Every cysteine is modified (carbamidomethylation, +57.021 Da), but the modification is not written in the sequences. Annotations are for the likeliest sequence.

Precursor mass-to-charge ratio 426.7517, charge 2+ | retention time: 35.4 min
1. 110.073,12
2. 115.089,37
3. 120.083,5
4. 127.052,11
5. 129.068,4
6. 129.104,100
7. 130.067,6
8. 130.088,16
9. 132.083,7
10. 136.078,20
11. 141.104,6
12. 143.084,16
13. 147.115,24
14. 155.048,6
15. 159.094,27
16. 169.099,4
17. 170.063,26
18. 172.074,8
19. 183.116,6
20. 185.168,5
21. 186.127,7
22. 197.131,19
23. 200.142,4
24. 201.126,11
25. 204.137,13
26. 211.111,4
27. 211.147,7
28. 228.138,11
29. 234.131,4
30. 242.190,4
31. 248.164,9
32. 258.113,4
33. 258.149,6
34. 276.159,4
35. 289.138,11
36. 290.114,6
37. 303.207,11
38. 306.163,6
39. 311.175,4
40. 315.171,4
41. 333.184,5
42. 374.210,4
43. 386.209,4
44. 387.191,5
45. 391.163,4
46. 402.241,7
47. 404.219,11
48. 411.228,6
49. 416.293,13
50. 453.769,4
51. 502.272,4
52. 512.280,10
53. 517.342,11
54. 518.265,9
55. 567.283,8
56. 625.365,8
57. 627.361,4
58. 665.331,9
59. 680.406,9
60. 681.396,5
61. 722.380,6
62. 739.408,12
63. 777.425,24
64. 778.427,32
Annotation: 147.115 [y1 +K], 248.164 [y2 +T], 411.228 [y3 +Y], 512.280 [y4 +T], 625.365 [y5 +I], 739.408 [y6 +N], 228.138 [b2 +IN], 129.104 [y1-H2O], 130.088 [y1-NH3], 722.380 [y6-NH3], 211.111 [b2-NH3], 200.142 [a2], 136.078 [immonium Y]
Ranked matches:
#1 INITYTK	firm
Molecular formula: C39H65N9O12
Calculated mass: 851.4753 Da
Error: +15.9 ppm
Intensity explained: 32%
Measured neutral mass: 851.489 Da
Order not fixed by the main ion series: none
Probably co-isolated: GNYTLGVK [z=2] - 172.074 [b2], 303.207 [y3], 416.293 [y4], 517.342 [y5], 680.406 [y6]

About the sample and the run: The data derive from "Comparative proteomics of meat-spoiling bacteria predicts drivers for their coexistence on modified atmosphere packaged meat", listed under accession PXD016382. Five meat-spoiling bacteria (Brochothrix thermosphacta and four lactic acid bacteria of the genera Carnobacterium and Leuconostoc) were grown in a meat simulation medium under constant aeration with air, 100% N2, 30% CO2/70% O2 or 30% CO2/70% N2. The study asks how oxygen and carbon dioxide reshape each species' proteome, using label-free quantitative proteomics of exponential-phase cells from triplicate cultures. Experimental condition: material: bacterial cells; medium: meat simulation medium; time: exponential growth phase. The proteins had been digested by trypsin. Acquisition: HCD on Q Exactive HF-X.